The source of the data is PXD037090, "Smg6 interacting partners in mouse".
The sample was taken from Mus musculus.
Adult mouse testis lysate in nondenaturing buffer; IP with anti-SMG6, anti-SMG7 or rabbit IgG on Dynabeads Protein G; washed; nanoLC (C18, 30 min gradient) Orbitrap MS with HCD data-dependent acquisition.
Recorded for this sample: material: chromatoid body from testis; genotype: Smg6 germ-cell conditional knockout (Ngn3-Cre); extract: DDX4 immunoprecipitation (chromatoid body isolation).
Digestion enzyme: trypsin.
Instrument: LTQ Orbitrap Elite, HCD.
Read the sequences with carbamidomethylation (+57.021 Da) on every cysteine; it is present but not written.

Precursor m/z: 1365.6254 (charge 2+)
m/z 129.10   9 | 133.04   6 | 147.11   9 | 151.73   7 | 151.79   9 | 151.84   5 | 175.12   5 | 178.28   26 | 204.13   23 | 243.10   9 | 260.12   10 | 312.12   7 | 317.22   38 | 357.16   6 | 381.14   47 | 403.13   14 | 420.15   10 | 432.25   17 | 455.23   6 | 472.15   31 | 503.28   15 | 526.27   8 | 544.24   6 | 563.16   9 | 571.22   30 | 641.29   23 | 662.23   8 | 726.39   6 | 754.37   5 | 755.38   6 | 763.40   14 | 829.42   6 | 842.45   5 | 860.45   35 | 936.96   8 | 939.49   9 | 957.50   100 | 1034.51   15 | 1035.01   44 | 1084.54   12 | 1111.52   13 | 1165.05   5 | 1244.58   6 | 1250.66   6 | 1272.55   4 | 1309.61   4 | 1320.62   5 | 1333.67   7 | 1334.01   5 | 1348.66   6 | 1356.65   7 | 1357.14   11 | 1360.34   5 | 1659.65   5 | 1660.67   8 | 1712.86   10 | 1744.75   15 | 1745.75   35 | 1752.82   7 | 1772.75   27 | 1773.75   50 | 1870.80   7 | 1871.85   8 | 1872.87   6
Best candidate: (carb)-AECCVPVCPRPMCIPPPYADLGK
Confidence in the match: 45%
Close rivals: other (55%)
Measured neutral mass: 2729.236 Da
Annotation: 957.50 [y9], 1773.75 [b14], 317.22 [y3], 1745.75 [a14], 860.45 [y8], 204.13 [y2], 641.29 [int(PPPYAD)], 432.25 [y4], 503.28 [y5], 1034.51 [y18^2], 763.40 [y7], 129.10 [y1-H2O], 939.49 [y9-H2O], 147.11 [y1], 1660.67 [b13], 526.27 [int(PPPYA)], 1870.80 [b15], 544.24 [int(PPYAD)], 455.23 [int(PPPY)], 357.16 [int(CVP)], 133.04 [Imm-C(cam)], 842.45 [y8-H2O], 1272.55 [b10]